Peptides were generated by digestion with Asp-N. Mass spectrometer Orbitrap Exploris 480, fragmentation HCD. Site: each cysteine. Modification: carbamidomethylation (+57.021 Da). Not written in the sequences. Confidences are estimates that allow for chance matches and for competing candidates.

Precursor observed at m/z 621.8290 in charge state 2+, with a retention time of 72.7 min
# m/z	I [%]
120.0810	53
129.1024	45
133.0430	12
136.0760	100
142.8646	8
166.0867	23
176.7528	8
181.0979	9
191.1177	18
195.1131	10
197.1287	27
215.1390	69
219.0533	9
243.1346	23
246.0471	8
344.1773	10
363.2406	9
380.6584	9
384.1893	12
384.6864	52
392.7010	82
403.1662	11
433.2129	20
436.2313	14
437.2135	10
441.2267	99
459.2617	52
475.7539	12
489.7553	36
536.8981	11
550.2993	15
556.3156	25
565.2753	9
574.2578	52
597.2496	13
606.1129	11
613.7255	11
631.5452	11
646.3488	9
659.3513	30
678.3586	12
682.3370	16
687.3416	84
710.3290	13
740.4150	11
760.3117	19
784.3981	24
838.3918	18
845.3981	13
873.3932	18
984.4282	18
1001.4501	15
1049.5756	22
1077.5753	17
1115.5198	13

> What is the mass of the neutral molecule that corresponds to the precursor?
1241.643 Da [(m/z − 1.00728) × 2].

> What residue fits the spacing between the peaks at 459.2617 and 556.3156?
The residue matching the gap of 97.0539 is proline (P), residue mass 97.0528.

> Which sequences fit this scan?
DTNSRIPPPVF (confidence 98%)

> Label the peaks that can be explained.
immonium F at 120.08; y1 at 166.09; int(PP) at 195.11; int(PV) at 197.13; b6++ at 344.18; b7-NH3++ at 384.19; b7++ at 392.70; b8++ at 441.23; y4 at 459.26; b9++ at 489.76; y5 at 556.32; b5 at 574.26; a6 at 659.35; b6 at 687.34; b7 at 784.40; a10 at 1049.58; b10 at 1077.58

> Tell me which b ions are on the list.
b5, b6, b7, b8, b9 and b10.

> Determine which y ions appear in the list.
y1, y4 and y5.

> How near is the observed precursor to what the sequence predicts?
Theoretical m/z = 621.8275, thus error = +2.4 ppm.

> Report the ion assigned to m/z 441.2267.
Peak at m/z 441.2267, assigned b8++: the first 8 residues (DTNSRIPP), charge 2+.